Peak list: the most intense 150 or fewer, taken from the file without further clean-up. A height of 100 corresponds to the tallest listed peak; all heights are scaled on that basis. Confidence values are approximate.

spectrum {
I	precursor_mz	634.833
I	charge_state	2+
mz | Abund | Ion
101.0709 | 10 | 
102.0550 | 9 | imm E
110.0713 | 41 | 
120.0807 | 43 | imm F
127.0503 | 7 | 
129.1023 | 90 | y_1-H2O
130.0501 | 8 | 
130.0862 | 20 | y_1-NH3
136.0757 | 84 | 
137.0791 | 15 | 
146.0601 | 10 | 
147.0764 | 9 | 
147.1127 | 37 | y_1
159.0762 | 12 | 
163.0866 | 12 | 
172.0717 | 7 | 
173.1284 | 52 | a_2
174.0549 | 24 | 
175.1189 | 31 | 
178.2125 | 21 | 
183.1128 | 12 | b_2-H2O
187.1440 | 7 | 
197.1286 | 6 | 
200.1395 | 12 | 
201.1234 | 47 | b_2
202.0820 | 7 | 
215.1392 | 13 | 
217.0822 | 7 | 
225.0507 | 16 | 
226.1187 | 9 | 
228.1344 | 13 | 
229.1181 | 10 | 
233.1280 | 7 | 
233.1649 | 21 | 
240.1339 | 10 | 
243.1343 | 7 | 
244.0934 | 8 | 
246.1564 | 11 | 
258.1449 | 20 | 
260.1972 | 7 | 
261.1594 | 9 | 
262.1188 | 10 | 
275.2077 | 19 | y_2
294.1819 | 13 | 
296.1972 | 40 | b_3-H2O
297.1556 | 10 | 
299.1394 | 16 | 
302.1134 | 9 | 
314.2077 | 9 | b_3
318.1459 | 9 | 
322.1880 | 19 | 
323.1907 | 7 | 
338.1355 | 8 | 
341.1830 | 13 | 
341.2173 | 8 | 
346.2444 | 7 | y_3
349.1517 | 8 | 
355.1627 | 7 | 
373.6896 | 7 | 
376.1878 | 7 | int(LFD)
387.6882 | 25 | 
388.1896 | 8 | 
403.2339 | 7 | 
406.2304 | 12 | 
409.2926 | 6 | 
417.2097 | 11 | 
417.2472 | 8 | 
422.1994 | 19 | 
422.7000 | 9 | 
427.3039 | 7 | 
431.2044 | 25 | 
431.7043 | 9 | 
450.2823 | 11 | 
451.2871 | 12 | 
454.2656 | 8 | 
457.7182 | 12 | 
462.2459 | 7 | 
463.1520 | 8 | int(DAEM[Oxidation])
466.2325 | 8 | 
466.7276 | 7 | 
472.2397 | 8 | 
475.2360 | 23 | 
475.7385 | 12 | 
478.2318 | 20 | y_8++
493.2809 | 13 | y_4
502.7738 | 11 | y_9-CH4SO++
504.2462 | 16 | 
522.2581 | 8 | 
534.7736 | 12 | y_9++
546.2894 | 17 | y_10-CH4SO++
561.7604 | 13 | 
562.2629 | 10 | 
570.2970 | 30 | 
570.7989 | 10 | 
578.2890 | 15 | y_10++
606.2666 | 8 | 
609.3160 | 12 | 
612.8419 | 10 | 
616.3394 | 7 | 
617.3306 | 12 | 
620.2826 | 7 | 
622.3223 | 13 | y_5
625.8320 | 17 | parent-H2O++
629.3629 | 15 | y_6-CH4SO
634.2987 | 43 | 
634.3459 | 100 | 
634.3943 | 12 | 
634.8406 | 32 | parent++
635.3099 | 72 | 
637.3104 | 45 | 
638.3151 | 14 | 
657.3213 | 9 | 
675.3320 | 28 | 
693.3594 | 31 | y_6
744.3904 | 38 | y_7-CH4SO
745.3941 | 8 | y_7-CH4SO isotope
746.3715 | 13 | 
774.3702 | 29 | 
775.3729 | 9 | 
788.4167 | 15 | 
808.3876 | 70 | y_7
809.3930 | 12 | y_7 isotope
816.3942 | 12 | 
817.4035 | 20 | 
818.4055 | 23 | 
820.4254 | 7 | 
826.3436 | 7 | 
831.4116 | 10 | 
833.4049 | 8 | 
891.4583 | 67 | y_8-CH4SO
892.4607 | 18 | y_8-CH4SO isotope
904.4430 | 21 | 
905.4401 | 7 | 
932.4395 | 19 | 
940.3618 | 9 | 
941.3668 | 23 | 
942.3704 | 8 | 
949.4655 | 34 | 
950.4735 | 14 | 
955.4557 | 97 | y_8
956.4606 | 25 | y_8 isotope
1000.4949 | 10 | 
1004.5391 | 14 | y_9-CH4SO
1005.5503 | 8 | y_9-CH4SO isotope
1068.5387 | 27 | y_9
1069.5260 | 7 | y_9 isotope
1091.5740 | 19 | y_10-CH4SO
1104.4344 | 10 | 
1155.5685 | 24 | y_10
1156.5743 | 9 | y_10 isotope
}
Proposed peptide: LSLFDAEM[Oxidation]AKK (99%)
Modified residues: oxidation on M8; Chemical formula: C56H93N13O18S; Calculated monoisotopic mass: 1267.6482 Da; Share of listed intensity explained: 38%; Neutral mass: 1267.651 Da; Order not fixed by the main ion series: none

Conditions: Organism: Borreliella burgdorferi.